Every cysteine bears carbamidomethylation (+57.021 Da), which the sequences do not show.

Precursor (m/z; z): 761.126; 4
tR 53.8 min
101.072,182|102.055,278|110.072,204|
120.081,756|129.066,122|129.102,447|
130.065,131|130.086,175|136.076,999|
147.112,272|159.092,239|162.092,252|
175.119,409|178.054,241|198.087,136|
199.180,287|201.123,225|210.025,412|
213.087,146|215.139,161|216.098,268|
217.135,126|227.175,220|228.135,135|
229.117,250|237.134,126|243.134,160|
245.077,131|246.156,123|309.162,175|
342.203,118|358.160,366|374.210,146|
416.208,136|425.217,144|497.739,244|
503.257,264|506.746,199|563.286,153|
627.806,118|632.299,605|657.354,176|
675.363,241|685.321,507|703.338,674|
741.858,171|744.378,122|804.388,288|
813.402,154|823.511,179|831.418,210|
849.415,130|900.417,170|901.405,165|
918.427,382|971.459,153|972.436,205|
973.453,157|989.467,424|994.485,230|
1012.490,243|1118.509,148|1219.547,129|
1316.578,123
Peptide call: VHHSTISSYLEDIILNTEANTAEEQAR (confident, 99%)
Modifications: none
Calculated monoisotopic mass: 3040.4738 Da
Bonds covered: 19 of 26
Protein's organism: Homo sapiens
Precursor neutral mass: 3040.475 Da
Order not shown by the fragments: V1-H2, H3-I6, I14-N16
Explained peaks: 136.076 is Y immonium | 703.338 is y6 | 632.299 is y5 | 685.321 is b12²⁺ | 989.467 is y9 | 175.119 is y1 | 918.427 is y8 | 358.160 is int. LED | 804.388 is y7 | 199.180 is int. II-CO | 102.055 is E immonium | 216.098 is int. NT | 503.257 is y4 | 229.117 is int. DI | 497.739 is b9-H2O²⁺ | 1012.490 is b9 | 675.363 is b6 | 994.485 is b9-H2O | 201.123 is int. IS | 227.175 is int. II | 831.418 is b8-H2O | 972.436 is y9-NH3 | 110.072 is H immonium | 506.746 is b9²⁺ | 101.072 is Q immonium | 657.354 is b6-H2O | 741.858 is b13²⁺ | 900.417 is y8-H2O | 901.405 is y8-NH3 | 215.139 is int. TI | 243.134 is int. LE | 563.286 is b10²⁺ | 971.459 is y9-H2O | 1118.509 is y10 | 374.210 is y3 | 425.217 is b8²⁺ | 198.087 is int. NT-H2O | 416.208 is b8-H2O²⁺ | 228.135 is int. LN | 245.077 is int. ED | 849.415 is b8 | 1219.547 is y11 | 237.134 is b2 | 1316.578 is y12-NH3 | 246.156 is y2 | 744.378 is b7-H2O | 342.203 is int. DII | 627.806 is b11²⁺

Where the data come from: The analysed material came from Homo sapiens. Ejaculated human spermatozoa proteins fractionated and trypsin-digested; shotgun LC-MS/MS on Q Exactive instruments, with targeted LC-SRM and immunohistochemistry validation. Experimental condition: material: ejaculated spermatozoa. The proteins had been digested by trypsin. Fragment ions were generated by HCD.